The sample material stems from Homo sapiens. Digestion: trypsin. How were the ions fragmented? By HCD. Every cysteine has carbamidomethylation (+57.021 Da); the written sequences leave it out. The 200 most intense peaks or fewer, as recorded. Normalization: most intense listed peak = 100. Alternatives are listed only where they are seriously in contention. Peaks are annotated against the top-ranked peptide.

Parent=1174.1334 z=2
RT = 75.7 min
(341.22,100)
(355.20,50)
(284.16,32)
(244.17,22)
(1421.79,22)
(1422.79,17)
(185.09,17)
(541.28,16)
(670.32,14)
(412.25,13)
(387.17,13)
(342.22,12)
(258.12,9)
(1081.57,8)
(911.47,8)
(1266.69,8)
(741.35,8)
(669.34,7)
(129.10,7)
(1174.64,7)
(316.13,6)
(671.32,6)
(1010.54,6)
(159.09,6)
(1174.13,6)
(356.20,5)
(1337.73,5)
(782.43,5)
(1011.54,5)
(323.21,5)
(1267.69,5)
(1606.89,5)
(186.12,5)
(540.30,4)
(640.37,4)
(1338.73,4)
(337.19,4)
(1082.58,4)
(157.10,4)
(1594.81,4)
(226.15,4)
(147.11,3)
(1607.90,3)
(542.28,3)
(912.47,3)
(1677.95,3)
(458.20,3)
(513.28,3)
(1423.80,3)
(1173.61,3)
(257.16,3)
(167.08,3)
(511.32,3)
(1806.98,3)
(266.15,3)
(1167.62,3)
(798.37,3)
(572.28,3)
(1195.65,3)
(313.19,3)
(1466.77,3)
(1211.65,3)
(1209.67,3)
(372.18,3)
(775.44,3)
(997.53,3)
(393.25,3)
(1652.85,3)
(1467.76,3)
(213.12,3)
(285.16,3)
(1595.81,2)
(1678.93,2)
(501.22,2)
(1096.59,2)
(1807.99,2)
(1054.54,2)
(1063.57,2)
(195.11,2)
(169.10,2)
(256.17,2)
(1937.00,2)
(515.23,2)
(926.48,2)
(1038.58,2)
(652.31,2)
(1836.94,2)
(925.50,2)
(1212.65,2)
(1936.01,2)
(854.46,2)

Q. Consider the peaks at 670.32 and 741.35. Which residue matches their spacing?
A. They sit 71.03 apart, and that matches alanine (A) (residue mass 71.04).

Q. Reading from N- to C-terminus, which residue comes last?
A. K, lysine.

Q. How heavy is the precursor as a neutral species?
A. That works out to 2346.252 Da: (m/z − 1.00728) × 2.

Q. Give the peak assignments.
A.
y1 +K	147.11
y2 +P	244.17
y3 +P	341.22
y4 +A	412.25
y5 +V	511.32
y6 +E	640.37
y11	1211.65
y13 +PL	1421.79
y14^2 +K	775.44
y15 +G	1606.89
y16 +A	1677.95
y17 +E	1806.98
b2 +[+42.0106]-AA	185.09
b3 +V	284.16
b4 +A	355.20
b5 +W	541.28
b6 +E	670.32
b7 +A	741.35
b8 +G	798.37
b15	1594.81
b17 +IE	1836.94
b18 +V	1936.01
y1-18	129.10
y2-18	226.15
y3-18	323.21
b2-18	167.08
b3-18	266.15
b4-18	337.19
b6-18	652.31
a2	157.10
a3	256.17
a5	513.28
p^2	1174.13
internal AP	169.10
internal GK	186.12
internal PP	195.11
internal AGK	257.16
internal AW	258.12
internal WE	316.13
internal IEE	372.18
internal AWE	387.17
internal AWEA	458.20
internal EEIE	501.22
internal PLSIE	540.30
internal PLSIEE	669.34
immonium W	159.09
b3 13C	285.16
y3 13C	342.22
b4 13C	356.20
b5 13C	542.28
b6 13C	671.32
y11 13C	1212.65
y13 13C	1422.79
y13 13C2	1423.80
b15 13C	1595.81
y15 13C	1607.90
y17 13C	1807.99
b18 13C	1937.00

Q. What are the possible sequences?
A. [+42.0106]-AAVAWEAGKPLSIEEIEVAPPK (0.99)

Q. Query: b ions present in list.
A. b2, b3, b4, b5, b6, b7, b8, b15, b17 and b18.

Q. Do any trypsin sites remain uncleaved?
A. The peptide contains none.

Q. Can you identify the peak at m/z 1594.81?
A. m/z 1594.81 = b15; the first 15 residues (AAVAWEAGKPLSIEE), charge 1+.

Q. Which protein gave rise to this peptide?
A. Alcohol dehydrogenase class-3 (ADH5, P11766), residues 10 to 31.